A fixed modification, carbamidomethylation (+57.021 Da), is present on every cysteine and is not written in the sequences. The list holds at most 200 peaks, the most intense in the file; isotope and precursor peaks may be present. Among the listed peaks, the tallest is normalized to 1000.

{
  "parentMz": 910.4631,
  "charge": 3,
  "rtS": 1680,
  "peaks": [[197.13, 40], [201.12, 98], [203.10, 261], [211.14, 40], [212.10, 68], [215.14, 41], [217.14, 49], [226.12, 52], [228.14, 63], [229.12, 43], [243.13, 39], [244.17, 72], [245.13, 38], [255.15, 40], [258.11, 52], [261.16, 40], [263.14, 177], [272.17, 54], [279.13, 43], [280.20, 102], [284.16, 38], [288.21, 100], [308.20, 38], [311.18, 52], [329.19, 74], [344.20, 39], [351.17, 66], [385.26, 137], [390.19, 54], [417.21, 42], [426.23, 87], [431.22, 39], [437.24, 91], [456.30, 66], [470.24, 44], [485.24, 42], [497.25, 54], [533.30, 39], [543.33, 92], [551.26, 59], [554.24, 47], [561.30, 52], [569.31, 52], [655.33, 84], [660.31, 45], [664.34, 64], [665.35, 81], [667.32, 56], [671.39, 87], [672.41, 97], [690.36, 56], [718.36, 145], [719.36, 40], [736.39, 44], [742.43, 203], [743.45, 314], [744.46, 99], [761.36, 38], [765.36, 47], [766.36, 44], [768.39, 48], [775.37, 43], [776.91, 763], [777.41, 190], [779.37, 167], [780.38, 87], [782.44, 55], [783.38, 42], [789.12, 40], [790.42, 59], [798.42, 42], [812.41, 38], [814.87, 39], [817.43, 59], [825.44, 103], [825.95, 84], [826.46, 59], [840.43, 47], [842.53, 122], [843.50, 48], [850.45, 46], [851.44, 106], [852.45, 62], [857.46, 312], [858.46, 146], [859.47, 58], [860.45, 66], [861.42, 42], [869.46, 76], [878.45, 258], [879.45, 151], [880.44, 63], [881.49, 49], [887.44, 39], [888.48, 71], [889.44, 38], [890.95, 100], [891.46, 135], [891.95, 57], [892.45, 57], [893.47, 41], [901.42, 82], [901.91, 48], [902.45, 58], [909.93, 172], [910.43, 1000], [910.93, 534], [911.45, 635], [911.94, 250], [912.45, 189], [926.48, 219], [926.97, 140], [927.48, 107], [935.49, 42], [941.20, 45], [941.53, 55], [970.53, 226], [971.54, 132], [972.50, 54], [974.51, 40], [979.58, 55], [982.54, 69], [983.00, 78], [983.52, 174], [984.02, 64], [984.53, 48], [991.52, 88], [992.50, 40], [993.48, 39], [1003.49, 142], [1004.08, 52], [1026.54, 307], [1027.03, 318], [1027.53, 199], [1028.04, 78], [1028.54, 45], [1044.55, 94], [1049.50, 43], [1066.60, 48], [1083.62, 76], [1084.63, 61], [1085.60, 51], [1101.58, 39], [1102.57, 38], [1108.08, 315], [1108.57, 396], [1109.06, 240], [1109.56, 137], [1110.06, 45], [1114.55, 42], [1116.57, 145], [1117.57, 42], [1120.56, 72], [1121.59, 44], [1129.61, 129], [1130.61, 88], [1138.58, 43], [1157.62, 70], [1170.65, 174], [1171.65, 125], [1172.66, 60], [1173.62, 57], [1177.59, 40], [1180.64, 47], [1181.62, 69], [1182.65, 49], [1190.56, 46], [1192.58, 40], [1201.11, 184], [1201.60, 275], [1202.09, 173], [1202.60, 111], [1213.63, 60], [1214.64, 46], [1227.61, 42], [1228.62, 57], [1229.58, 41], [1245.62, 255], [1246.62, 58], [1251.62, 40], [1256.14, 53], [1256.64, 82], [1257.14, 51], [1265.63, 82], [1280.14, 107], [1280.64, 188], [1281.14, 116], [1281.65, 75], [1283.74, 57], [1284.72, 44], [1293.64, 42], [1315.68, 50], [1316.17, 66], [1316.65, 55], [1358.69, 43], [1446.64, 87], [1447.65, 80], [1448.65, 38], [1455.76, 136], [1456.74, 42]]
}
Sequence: VAGTWYSLAMAASDISLLDAQSAPLR with a sodium ion in place of a proton (+21.982 Da) (unlocalised), fairly high
Neutral mass: 2728.367 Da
Explained peaks:
b3: 228.14
y5 2+: 272.17
y2: 288.21
b4-H2O: 311.18
b4: 329.19
y3: 385.26
y4: 456.30
b5-H2O: 497.25
y5: 543.33
b6-H2O: 660.31
y6: 671.39
y7: 742.43
b7: 765.36
b7 13C: 766.36
y16 2+: 825.44
y16 2+ 13C: 825.95
y8-NH3: 840.43
a8: 850.45
y8: 857.46
y8 13C: 858.46
y8 13C2: 859.47
b8-H2O: 860.45
b8: 878.45
b8 13C: 879.45
b8 13C2: 880.44
y17 2+: 890.95
y17 2+ 13C: 891.46
y17 2+ 13C2: 891.95
y17 2+ 13C3: 892.45
y18 2+: 926.48
y18 2+ 13C: 926.97
y18 2+ 13C2: 927.48
y9: 970.53
y9 13C: 971.54
y19-NH3 2+: 974.51
y19 2+: 983.00
y20 2+: 1026.54
y20 2+ 13C: 1027.03
y20 2+ 13C2: 1027.53
y20 2+ 13C3: 1028.04
y10-NH3: 1066.60
y10: 1083.62
y10 13C: 1084.63
y21 2+: 1108.08
y11: 1170.65
y11 13C: 1171.65
y11 13C2: 1172.66
y22-NH3 2+: 1192.58
y22 2+: 1201.11
y22 2+ 13C: 1201.60
y22 2+ 13C2: 1202.09
y22 2+ 13C3: 1202.60
y23 2+: 1251.62
y24 2+: 1280.14
y24 2+ 13C: 1280.64
y24 2+ 13C2: 1281.14
y24 2+ 13C3: 1281.65
y12: 1283.74
y25 2+: 1315.68
b14: 1446.64
b14 13C: 1447.65
b14 13C2: 1448.65

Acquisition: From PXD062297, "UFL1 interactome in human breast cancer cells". Species: Homo sapiens. The sample: strain: MDA-MB-231; material: cells; genotype: stable expression of Flag-UFL1; treatment: MG132; anti-Flag pull-down of Flag-UFL1; time: 6 h MG132; extract: anti-Flag immunoprecipitate, in-gel tryptic digest. enzyme=trypsin. Fragmentation: HCD; instrument: Q Exactive.